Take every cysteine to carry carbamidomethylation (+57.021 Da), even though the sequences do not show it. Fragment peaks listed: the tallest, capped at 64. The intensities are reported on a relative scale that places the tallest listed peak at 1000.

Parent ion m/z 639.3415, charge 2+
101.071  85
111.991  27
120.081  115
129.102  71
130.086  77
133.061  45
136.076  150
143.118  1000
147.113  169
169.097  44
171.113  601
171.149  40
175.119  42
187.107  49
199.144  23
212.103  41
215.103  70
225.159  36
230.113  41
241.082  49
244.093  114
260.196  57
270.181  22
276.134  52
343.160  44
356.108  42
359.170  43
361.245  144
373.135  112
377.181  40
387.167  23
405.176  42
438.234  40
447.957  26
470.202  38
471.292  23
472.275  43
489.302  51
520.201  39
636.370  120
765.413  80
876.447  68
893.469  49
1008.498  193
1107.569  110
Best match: AVVDQEFQTIK
Confidence in the match: near certain, 99%
Modified residues: none
Elemental formula: C57H92N14O19
Calculated monoisotopic mass: 1276.6663 Da
Precursor error: +1.7 ppm
Cleavages seen: 9 of 10
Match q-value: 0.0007
Order not fixed by the main ion series: A1-V2
Fragment annotation: 147.11 -> y1, 260.20 -> y2, 361.25 -> y3, 489.30 -> y4, 636.37 -> y5, 765.41 -> y6, 893.47 -> y7, 1008.50 -> y8, 1107.57 -> y9, 171.11 -> b2, 270.18 -> b3, 129.10 -> y1-H2O, 130.09 -> y1-NH3, 471.29 -> y4-H2O, 472.28 -> y4-NH3, 876.45 -> y7-NH3, 438.23 -> y7-H2O 2+, 143.12 -> a2, 171.15 -> int. VV-CO, 187.11 -> int. VD-CO, 199.14 -> int. VV, 212.10 -> int. QT-H2O, 215.10 -> int. VD, 230.11 -> int. QT, 244.09 -> int. DQ, 276.13 -> int. FQ, 343.16 -> int. VDQ, 359.17 -> int. FQT-H2O, 373.14 -> int. DQE, 377.18 -> int. FQT, 387.17 -> int. QEF-H2O, 405.18 -> int. QEF, 520.20 -> int. DQEF, 101.07 -> immonium Q, 120.08 -> immonium F

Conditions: Material from Synechococcus elongatus PCC 7942 = FACHB-805 was analysed. The sample: strain: PCC 7942; material: isolated thylakoid membranes; genotype: wild type; medium: BG11; treatment: growth light (40 µmol photons m-2 s-1); time: 14 days. The protease here was trypsin. Mass spectrometer used: Q Exactive.